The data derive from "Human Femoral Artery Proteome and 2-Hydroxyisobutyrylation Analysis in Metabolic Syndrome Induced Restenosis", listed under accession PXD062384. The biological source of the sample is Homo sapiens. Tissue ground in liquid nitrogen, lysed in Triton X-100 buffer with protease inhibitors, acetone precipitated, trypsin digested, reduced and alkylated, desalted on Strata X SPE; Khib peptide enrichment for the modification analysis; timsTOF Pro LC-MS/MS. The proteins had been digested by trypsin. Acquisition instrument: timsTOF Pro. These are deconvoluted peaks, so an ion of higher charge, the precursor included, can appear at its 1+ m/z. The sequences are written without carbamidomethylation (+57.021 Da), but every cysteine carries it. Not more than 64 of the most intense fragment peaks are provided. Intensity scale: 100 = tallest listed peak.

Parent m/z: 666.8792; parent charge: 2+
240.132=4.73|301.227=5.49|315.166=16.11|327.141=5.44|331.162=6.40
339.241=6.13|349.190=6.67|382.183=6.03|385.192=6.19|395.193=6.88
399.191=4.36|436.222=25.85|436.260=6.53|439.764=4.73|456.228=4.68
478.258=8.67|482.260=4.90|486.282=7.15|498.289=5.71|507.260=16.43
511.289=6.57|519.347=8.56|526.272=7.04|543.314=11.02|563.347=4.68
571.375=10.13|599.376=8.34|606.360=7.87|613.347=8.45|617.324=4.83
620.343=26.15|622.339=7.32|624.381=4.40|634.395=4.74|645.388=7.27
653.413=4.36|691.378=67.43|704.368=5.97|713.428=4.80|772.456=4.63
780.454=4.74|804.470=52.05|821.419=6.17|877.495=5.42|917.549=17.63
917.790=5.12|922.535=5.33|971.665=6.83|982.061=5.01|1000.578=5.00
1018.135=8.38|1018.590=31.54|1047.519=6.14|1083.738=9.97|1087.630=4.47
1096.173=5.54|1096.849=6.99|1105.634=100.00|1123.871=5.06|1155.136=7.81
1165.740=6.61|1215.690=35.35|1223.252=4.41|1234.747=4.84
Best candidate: VQSTLLALASMAK
Certainty: almost certain, 99%
Also possible: nothing close
Modifications: none
Chemical formula: C58H105N15O18S
Precursor mass error: -3.3 ppm
Share of listed intensity explained: 52%
Bond coverage: 9 of 12
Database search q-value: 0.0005
Protein: Calponin-1 (CNN1, P51911)
Position in protein: 120-132
Observed mass: 1331.744 Da
Specificity: one end was not made by the enzyme
Residues whose order the peaks leave open: V1-Q2, M11-K13
Annotated peaks: b3 315.166; y3 349.190; b4-NH3 399.191; y4 436.222; y5 507.260; b5-H2O 511.289; y6 620.343; y7 691.378; y8 804.470; y9 917.549; y10-H2O 1000.578; y10 1018.590; y11 1105.634